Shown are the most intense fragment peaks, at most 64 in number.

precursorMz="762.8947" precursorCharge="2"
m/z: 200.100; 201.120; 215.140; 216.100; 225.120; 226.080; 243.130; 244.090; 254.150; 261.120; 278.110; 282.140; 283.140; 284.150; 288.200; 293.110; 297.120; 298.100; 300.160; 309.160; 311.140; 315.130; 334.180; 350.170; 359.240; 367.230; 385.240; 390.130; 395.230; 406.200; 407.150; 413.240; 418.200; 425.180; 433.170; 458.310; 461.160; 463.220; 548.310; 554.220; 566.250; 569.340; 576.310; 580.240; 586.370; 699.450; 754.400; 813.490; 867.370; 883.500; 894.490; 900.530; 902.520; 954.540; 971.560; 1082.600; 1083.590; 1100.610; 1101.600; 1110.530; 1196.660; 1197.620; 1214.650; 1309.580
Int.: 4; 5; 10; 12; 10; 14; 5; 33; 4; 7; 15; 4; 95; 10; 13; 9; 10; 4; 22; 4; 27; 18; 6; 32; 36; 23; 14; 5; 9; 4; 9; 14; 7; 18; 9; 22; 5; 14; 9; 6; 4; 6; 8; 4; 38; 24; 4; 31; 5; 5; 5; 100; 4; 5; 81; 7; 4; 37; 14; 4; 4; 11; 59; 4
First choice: none found

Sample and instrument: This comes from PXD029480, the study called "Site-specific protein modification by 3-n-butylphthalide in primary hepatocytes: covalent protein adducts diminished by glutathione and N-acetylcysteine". The biological source of the sample is Rattus norvegicus. The digesting enzyme was trypsin. Instrument for these spectra: Q Exactive HF-X.